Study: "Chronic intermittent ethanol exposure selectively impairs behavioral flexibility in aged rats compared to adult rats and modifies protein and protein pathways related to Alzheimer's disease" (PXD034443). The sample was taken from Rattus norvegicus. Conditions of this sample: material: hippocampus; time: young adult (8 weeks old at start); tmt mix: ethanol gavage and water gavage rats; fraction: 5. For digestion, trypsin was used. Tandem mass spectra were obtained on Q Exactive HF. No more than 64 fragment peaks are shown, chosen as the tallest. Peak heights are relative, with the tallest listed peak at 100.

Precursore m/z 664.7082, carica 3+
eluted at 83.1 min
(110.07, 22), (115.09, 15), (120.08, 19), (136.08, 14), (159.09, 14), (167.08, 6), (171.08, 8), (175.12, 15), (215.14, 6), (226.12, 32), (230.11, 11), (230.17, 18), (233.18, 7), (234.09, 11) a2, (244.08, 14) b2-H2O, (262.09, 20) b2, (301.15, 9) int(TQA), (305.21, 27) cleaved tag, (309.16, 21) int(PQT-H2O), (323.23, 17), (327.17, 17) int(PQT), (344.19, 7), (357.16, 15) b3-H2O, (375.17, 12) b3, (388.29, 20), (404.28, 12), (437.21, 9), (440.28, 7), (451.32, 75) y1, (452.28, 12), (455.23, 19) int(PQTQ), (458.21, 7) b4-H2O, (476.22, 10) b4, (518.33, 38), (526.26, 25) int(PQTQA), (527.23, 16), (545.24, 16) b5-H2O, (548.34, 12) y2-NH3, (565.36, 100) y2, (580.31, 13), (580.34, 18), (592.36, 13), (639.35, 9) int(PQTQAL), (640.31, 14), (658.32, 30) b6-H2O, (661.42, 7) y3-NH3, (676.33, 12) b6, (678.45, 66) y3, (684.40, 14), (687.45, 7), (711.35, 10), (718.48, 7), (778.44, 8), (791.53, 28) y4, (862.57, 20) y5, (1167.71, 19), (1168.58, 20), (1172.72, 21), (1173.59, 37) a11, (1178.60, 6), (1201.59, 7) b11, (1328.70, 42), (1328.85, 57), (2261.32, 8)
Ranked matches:
#1 C(cam)TLTSIPQTQALLNK(tmtpro) 99%
Modified residues: carbamidomethylation on C1 and a TMTpro tag on K15; Chemical formula: C80[13C]7H151N21[15N]2O27S; Mass error: -0.9 ppm; Share of listed intensity explained: 51%; Neutral mass: 1991.103 Da; Stretches of unproven order: C1-T2, S5-I6, P7-Q10